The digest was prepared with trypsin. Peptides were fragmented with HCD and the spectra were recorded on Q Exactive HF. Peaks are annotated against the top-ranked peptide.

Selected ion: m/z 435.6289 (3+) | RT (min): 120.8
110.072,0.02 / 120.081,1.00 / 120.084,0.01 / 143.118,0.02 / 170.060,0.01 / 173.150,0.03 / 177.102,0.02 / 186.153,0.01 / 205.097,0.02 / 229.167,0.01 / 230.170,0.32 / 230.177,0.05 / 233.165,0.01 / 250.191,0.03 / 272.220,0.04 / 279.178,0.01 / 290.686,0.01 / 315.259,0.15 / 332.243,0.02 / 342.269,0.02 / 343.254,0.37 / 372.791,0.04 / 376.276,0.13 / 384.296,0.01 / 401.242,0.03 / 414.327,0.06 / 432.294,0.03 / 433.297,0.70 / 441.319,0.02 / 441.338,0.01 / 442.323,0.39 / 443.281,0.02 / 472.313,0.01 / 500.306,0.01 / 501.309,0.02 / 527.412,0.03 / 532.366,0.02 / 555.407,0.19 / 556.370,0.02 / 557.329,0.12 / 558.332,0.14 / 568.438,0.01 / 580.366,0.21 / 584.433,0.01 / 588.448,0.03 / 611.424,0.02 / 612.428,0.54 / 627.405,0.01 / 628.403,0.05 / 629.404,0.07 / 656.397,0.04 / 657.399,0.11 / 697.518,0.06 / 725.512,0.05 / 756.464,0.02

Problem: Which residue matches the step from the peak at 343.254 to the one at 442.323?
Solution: The interval measures 99.069 and matches valine (V), residue mass 99.068.

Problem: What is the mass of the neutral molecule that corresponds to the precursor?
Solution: Taking the proton mass 1.00728 off the m/z and then multiplying by 3 gives 1303.865 Da.

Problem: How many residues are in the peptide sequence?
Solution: 8 residues in total.

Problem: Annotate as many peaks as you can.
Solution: 376.276 y1 +K(tmt); 433.297 y2 +G; 580.366 y3 +F; 290.686 y3^2+; 343.254 b1 +(tmt)-I; 442.323 b2 +V; 555.407 b3 +I; 612.428 b4 +G; 725.512 b5 +L; 315.259 a1; 414.327 a2; 527.412 a3; 584.433 a4; 697.518 a5; 177.102 int FG-28; 205.097 int FG; 120.081 Imm-F; 230.170 whole tag

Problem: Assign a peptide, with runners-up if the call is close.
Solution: (tmt)-IVIGLFGK(tmt)
ID confidence: 99%

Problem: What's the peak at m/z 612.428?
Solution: The ion observed at m/z 612.428 is b4. It represents the first 4 residues (IVIG), charge 1+.